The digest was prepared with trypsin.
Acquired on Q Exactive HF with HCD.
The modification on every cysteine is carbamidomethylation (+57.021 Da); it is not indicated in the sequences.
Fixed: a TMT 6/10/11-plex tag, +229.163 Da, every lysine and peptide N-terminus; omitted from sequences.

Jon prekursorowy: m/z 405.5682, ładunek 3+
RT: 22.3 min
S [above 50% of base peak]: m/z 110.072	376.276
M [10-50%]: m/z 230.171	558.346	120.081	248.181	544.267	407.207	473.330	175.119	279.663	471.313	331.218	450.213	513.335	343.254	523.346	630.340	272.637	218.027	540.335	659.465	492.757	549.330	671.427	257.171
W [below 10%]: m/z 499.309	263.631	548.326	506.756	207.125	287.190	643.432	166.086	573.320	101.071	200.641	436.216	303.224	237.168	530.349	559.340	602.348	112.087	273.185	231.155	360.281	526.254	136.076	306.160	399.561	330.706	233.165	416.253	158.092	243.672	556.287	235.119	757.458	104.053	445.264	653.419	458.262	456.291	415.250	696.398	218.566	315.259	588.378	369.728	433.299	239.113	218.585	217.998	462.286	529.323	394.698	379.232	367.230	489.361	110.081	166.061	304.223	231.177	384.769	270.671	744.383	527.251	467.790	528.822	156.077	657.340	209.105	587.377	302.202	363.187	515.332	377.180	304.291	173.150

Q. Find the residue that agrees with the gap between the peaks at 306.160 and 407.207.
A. Subtraction gives 101.047, which matches the residue mass of threonine (T) (101.048).

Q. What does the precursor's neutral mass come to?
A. 1213.683 Da, from (m/z − 1.00728) × 3.

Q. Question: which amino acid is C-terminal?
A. R = arginine.

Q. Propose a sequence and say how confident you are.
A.
* LQSIHTMR (99%)

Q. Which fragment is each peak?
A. [(175.12, "y1"), (306.16, "y2"), (407.21, "y3"), (544.27, "y4"), (272.64, "y4^2+"), (744.38, "y6"), (343.25, "b1"), (471.31, "b2"), (558.35, "b3"), (671.43, "b4"), (158.09, "y1-NH3"), (526.25, "y4-H2O"), (263.63, "y4-H2O^2+"), (540.34, "b3-H2O"), (653.42, "b4-H2O"), (315.26, "a1"), (530.35, "a3"), (643.43, "a4"), (399.56, "parent-H2O^3+"), (101.07, "Q immonium"), (104.05, "M immonium"), (110.07, "H immonium"), (112.09, "R-NH3 immonium"), (230.17, "whole tag")]

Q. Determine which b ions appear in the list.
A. b1, b2, b3 and b4.

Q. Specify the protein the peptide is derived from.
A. Integrator complex subunit 4 (Ints4, A0ABK0LSN0), residues 463 to 470 (not unique: other genes encoding it, 1).

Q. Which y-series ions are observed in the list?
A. y1, y2, y3, y4 and y6.

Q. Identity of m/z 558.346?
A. The peak at m/z 558.346 belongs to b3, i.e. the first 3 residues (LQS), charge 1+.